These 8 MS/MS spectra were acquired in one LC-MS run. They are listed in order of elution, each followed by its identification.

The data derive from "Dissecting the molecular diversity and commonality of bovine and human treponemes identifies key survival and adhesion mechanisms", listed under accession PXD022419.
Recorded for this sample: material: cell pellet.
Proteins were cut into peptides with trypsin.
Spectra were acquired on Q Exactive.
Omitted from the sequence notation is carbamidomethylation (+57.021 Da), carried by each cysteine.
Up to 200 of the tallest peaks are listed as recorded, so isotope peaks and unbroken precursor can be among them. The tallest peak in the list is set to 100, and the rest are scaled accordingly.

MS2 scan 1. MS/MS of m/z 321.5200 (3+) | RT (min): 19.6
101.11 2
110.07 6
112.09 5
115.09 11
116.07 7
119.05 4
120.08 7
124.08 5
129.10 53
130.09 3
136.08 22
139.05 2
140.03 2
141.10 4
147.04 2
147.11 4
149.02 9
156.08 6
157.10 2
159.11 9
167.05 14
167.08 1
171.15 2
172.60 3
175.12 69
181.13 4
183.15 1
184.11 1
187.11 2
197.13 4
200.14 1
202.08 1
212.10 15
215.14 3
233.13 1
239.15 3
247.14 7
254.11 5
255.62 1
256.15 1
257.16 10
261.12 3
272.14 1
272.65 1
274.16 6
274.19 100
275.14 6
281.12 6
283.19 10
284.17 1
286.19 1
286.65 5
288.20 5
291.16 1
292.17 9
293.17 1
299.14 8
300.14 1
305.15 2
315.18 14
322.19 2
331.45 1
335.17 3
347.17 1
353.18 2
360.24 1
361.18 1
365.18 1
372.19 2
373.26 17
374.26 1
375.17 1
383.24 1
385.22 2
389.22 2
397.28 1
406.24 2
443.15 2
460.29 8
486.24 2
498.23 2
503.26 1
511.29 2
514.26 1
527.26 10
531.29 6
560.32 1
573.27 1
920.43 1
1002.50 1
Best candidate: KYPNSVVR 99%
Observed mass: 961.538 Da
Order taken from the database: K1-Y2
Peak identities: y2 274.19 | y1 175.12 | imm(Y) 136.08 | y3 373.26 | internal PN 212.10 | y2-17 257.16 | b2 292.17 | internal SV-28 159.11 | internal PNS 299.14 | y4 460.29 | b2-18 274.16 | b2-17 275.14 | internal PNS-18 281.12 | imm(R-17) 112.09 | b5-18^2 286.65 | internal YP 261.12 | b3-17 372.19 | b3 389.22 | a1 101.11 | b4-17 486.24 | internal SV 187.11 | internal YPN 375.17 | b4 503.26 | b5-17 573.27 | internal PN-28 184.11 | internal YP-28 233.13 | internal NS 202.08 | y3+i 374.26 | internal PNS+i 300.14 | b2+i 293.17

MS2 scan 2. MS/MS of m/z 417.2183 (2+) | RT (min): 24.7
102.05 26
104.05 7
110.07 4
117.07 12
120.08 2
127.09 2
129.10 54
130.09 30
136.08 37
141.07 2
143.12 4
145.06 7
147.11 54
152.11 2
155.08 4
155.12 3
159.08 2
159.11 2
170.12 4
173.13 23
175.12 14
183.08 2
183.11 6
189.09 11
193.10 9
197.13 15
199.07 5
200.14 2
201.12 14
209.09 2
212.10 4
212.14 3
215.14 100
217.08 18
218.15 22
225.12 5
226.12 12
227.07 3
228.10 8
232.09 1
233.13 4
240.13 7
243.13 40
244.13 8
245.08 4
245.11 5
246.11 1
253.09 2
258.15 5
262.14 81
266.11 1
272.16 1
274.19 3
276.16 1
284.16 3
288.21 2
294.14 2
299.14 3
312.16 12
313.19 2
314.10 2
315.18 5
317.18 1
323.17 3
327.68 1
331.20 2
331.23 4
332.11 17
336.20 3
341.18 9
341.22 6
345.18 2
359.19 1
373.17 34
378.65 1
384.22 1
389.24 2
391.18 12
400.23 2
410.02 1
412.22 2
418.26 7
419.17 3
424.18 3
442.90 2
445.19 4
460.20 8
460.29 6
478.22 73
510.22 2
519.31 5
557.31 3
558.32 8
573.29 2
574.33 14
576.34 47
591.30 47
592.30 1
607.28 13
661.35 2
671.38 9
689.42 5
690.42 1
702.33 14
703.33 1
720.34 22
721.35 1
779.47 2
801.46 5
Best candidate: LEISEDK 99%
Observed mass: 832.422 Da
Order taken from the database: none
Peak identities: a2 215.14 | y2 262.14 | y4 478.22 | y1-18 129.10 | y1 147.11 | y5 591.30 | b2 243.13 | y3-18 373.17 | y1-17 130.09 | internal IS-28 173.13 | y6 720.34 | internal SE 217.08 | internal SED 332.11 | y6-18 702.33 | internal IS 201.12 | y3 391.18 | internal SE-28 189.09 | y2-18 244.13 | y4-18 460.20 | internal IS-18 183.11 | y2-17 245.11 | b2-18 225.12 | internal SE-18 199.07 | internal ISED 445.19 | internal ED 245.08 | internal ED-18 227.07 | internal SED-18 314.10 | y5-18 573.29 | y6-18+i 703.33 | y6+i 721.35 | y5+i 592.30

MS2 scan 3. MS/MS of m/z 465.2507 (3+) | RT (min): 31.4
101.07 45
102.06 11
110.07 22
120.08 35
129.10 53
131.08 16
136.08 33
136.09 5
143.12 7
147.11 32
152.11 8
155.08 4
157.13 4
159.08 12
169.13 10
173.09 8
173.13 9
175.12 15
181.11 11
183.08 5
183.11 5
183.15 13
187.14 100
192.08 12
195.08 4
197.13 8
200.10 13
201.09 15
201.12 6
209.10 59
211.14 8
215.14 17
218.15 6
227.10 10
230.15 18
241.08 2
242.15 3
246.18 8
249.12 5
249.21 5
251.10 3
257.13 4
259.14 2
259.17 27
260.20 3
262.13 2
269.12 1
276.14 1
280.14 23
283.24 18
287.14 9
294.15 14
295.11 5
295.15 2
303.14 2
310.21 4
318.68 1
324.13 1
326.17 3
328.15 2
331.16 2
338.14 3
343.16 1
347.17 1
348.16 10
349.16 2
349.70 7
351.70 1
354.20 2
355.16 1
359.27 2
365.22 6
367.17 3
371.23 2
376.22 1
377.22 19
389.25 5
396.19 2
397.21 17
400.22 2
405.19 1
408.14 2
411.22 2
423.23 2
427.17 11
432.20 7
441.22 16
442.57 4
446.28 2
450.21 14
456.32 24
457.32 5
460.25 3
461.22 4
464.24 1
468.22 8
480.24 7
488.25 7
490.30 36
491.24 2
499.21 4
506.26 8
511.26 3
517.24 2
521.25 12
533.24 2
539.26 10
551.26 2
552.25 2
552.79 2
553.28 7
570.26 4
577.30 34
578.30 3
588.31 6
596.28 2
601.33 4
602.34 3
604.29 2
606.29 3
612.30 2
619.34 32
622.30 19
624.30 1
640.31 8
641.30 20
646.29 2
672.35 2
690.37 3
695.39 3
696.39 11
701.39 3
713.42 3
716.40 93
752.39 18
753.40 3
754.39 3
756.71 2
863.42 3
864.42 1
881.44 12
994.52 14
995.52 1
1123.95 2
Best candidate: ISAQLEGSKDFAK 90%
Observed mass: 1392.730 Da
Order taken from the database: I1-S2, A3-Q4, G7-K9
Peak identities: y1-18 129.10 | imm(F) 120.08 | y1 147.11 | y7 752.39 | y8^2 441.22 | y9 994.52 | y8 881.44 | imm(E) 102.06 | a2 173.13 | b10-18^2 506.26 | y10-17^2 553.28 | y4 480.24 | b2 201.12 | y3 365.22 | y2 218.15 | y11-18^2 588.31 | y3^2 183.11 | y8-18 863.42 | y7+i 753.40 | y10-18^2 552.79 | b4 400.22 | y9+i 995.52 | y8-18+i 864.42
Looks chimeric with: AHASTATIAEFM[Oxidation]K, charge 3, m/z 465.23; its peaks: b2 209.10 | b3 280.14 | y2 294.15 | b4 367.17 | b6 539.26 | y4 570.26 | b7 640.31

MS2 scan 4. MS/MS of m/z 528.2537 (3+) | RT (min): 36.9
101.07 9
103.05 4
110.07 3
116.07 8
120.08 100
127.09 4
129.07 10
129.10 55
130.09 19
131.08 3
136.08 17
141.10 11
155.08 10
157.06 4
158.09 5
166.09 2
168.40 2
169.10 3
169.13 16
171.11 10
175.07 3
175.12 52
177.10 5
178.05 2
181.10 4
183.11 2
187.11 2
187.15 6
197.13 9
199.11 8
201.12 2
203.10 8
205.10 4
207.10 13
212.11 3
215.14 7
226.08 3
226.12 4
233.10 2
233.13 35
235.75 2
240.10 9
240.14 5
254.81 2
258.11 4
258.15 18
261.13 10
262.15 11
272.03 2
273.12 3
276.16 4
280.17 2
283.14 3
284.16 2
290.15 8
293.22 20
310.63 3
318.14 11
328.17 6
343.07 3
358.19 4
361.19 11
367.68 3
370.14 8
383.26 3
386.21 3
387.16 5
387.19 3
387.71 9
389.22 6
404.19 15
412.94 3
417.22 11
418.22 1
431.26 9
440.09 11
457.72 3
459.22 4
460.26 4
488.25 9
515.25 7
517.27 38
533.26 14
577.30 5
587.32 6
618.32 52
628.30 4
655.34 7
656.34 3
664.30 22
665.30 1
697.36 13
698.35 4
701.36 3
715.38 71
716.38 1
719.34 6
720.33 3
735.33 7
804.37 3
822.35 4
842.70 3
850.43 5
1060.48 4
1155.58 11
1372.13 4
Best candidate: APGYVVSSSAMEQEK 90%
Observed mass: 1581.739 Da
Order taken from the database: A1-P2, Y4-V5, E12-Q13, E14-K15
Peak identities: y1-18 129.10 | y5 664.30 | y1-17 130.09 | y2-18 258.15 | imm(Y) 136.08 | y4 533.26 | a2 141.10 | b5 488.25 | imm(Q) 101.07 | y4-18 515.25 | y6 735.33 | b6 587.32 | b3 226.12 | y2 276.16 | b2 169.10 | y3-18 386.21 | y5+i 665.30

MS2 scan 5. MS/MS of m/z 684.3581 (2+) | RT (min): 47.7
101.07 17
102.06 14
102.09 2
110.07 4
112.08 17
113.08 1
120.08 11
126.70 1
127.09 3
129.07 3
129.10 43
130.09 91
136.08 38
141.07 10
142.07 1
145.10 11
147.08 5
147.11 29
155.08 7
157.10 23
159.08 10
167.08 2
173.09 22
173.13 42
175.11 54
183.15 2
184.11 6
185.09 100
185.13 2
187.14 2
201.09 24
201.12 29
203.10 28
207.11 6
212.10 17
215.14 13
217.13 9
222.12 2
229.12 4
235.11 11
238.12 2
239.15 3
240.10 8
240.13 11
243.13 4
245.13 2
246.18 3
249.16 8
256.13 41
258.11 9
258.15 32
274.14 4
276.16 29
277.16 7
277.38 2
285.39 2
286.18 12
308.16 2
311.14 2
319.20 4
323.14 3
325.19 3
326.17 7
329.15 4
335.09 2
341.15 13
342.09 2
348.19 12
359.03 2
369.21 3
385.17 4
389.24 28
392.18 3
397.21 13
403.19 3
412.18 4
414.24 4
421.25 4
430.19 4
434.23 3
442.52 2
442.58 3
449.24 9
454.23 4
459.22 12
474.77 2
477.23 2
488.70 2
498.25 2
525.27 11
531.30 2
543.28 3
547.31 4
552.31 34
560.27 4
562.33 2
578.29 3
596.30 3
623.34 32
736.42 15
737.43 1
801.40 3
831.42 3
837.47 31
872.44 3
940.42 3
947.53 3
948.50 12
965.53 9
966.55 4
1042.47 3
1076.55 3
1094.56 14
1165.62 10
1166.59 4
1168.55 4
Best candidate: TTAEQTLAYIEK 99%
Observed mass: 1366.702 Da
Order taken from the database: none
Peak identities: b2-18 185.09 | y1-17 130.09 | a2 175.11 | y1-18 129.10 | b3-18 256.13 | imm(Y) 136.08 | y4 552.31 | y2-18 258.15 | y5 623.34 | y7 837.47 | y1 147.11 | y2 276.16 | b2 203.10 | y3 389.24 | internal AE 201.09 | internal TA 173.09 | imm(Q) 101.07 | y6 736.42 | imm(E) 102.06 | y9 1094.56 | internal TL 215.14 | internal LAY 348.19 | internal TLA 286.18 | y8-17 948.50 | internal AY 235.11 | internal TA-28 145.10 | y10 1165.62 | internal EQ 258.11 | internal TLAY 449.24 | y8 965.53 | internal EQ-18 240.10 | internal YI-28 249.16 | internal YI 277.16 | internal TA-18 155.08 | internal AY-28 207.11 | internal IE 243.13 | internal TAEQ 430.19 | b3 274.14 | b4-18 385.17 | internal AEQ 329.15 | internal QTLA 414.24 | y8-18 947.53 | y9-18 1076.55 | b4 403.19 | internal AYIE 477.23 | internal LA 185.13 | internal TL-28 187.14
Looks chimeric with: SLVEDDYLDTAK, charge 2, m/z 684.83; its peaks: b2 201.12 | y3 319.20 | y4 434.23 | y5 547.31 | y8 940.42 | y10 1168.55

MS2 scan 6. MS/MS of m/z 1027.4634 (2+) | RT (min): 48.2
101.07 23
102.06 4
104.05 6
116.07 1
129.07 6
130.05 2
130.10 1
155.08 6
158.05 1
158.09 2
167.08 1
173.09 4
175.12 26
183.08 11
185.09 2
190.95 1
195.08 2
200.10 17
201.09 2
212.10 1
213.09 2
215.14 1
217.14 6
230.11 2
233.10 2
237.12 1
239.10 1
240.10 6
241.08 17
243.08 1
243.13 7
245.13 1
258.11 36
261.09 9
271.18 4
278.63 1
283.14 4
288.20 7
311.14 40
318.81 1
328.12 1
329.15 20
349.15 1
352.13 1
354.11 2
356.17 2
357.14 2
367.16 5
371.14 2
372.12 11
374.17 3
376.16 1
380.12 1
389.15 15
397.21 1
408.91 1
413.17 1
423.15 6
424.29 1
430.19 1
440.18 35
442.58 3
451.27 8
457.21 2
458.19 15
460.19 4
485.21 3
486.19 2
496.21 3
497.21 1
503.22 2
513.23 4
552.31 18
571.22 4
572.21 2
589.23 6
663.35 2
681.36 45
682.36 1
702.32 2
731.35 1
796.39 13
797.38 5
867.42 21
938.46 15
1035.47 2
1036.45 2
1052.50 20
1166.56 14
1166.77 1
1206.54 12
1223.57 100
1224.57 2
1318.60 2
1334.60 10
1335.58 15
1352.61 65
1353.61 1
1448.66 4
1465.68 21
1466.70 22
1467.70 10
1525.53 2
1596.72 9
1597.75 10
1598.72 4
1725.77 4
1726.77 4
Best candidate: EAQEMLEGNNAADETYLR 99%
Observed mass: 2052.912 Da
Order taken from the database: E1-A2
Peak identities: y11 1223.57 | y12 1352.61 | y5 681.36 | b3-18 311.14 | internal QE 258.11 | b4-18 440.18 | y1 175.12 | y7 867.42 | y13 1465.68 | b3 329.15 | y9 1052.50 | y4 552.31 | internal AQ 200.10 | y8 938.46 | y12-17 1335.58 | internal QEM 389.15 | b4 458.19 | y10 1166.56 | y6 796.39 | y11-17 1206.54 | b2-18 183.08 | y12-18 1334.60 | internal EM 261.09 | y14 1596.72 | y3 451.27 | internal LE 243.13 | y2 288.20 | b5 589.23 | imm(M) 104.05 | internal ML-28 217.14 | internal QE-18 240.10 | b5-18 571.22 | y15 1725.77 | a1 102.06 | y15+i 1726.77 | internal AQEM 460.19 | y13-17 1448.66 | y2-17 271.18 | a2 173.09 | internal EML 374.17 | internal EML-18 356.17 | y5-18 663.35 | y1-17 158.09 | internal EM-28 233.10 | y11+i 1224.57 | internal EMLE 503.22 | internal QE-28 230.11 | internal QEM-18 371.14 | y9-17 1035.47 | b6 702.32 | b5-17 572.21 | b2 201.09 | a4 430.19 | internal ML 245.13 | internal EM-18 243.08 | y5+i 682.36 | internal LE-28 215.14 | y12+i 1353.61

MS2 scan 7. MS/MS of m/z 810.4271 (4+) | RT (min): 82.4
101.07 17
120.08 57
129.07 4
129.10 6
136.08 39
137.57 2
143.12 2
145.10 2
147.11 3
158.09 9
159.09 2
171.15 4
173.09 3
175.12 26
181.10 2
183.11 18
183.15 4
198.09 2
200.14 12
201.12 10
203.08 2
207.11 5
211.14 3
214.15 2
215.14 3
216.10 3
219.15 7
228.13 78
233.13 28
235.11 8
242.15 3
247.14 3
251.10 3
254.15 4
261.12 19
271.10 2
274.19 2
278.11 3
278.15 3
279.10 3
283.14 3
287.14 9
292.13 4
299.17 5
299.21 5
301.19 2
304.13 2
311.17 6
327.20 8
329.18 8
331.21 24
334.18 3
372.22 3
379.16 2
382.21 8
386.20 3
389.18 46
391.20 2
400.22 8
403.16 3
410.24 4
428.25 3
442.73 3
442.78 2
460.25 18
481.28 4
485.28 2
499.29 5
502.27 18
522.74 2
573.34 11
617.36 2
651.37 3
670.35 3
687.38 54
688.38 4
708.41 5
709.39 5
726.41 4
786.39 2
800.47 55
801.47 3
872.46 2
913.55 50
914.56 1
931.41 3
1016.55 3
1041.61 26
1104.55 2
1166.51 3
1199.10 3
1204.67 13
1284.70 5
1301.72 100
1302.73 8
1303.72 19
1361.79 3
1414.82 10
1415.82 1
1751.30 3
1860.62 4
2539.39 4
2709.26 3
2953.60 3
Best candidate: GAVVTANIYNTADNSSFVLPYQLLNIEGVR 99%
Observed mass: 3237.679 Da
Order taken from the database: G1-A2, N7-I8, Y9-V18
Peak identities: y11 1301.72 | b3 228.13 | imm(F) 120.08 | y7 800.47 | y6 687.38 | y8 913.55 | internal PYQ 389.18 | imm(Y) 136.08 | internal PY-28 233.13 | y9 1041.61 | y1 175.12 | y3 331.21 | internal PY 261.12 | y4 460.25 | internal LPYQ 502.27 | internal VT-18 183.11 | a2 101.07 | y10 1204.67 | a3 200.14 | y5 573.34 | internal VT 201.12 | y12 1414.82 | internal TAN 287.14 | y1-17 158.09 | y11+i 1302.73 | internal TANI 400.22 | b4 327.20 | internal SF 235.11 | internal FV-28 219.15 | y11-17 1284.70 | internal SF-28 207.11 | b6 499.29 | a4 299.21 | b8-17 709.39 | internal ANI 299.17 | b8-18 708.41 | b2 129.07 | internal YQ 292.13 | b8 726.41 | b5-18 410.24 | internal LP-28 183.15 | y6+i 688.38 | b6-18 481.28 | internal NT 216.10 | internal TA 173.09 | y6-17 670.35 | b5 428.25 | internal SFV 334.18 | y7+i 801.47 | internal QL 242.15 | internal VTAN 386.20 | internal YN 278.11 | y11^2 651.37 | internal FV 247.14 | internal LP 211.14 | b9-17 872.46 | internal YNT 379.16 | internal TA-28 145.10 | y2 274.19 | internal NT-18 198.09 | internal QL-28 214.15 | internal NIY 391.20 | y12+i 1415.82 | y8+i 914.56

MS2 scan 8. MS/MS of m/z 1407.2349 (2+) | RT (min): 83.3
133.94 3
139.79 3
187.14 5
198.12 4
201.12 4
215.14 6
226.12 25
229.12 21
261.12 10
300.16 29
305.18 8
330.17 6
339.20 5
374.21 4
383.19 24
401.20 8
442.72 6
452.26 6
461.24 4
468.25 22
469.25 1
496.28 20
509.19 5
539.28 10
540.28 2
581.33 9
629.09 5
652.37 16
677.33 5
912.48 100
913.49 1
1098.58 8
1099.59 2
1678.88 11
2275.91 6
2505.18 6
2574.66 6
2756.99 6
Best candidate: IDAITIDTEYPQLEISVPYLSFSAK 85% / something else 15%
Observed mass: 2812.455 Da
Order taken from the database: I1-D2, I4-I15, S16-V17, P18-Y19, S21-F22, S23-K25
Peak identities: y8 912.48 | b3 300.16 | internal PQ 226.12 | internal PQLE 468.25 | b2 229.12 | b5-18 496.28 | y6 652.37 | internal YP 261.12 | y5 539.28 | internal PQLEI 581.33 | y3 305.18 | y10 1098.58 | internal DAIT 401.20 | internal IT 215.14 | internal TID 330.17 | internal PQL 339.20 | internal IT-28 187.14 | internal DTEY 509.19 | internal PYL 374.21 | internal PQ-28 198.12 | a2 201.12 | y10+i 1099.59 | internal PQLE+i 469.25 | y8+i 913.49